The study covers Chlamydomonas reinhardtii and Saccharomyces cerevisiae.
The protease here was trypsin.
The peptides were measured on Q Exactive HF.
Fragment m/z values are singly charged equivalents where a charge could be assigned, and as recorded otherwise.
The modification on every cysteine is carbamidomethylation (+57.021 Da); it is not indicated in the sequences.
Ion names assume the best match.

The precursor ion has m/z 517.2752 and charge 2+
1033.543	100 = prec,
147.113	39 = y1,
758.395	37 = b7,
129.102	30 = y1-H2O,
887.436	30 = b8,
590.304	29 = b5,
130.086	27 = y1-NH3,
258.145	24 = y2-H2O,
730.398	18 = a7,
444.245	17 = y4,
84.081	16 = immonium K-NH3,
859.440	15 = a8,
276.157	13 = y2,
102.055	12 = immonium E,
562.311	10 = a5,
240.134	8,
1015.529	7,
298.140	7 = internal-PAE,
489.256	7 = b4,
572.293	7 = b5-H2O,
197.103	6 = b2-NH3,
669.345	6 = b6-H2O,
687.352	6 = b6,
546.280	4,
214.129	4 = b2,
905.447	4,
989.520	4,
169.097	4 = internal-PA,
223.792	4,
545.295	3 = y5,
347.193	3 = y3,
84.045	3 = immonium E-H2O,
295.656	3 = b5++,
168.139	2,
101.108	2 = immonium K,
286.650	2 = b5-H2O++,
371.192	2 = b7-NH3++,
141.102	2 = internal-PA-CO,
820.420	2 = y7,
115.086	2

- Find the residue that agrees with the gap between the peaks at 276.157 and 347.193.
  It works out to 71.036, which fits alanine (A) (residue mass 71.037).

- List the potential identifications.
  1. GRFQTPAEK - 0.99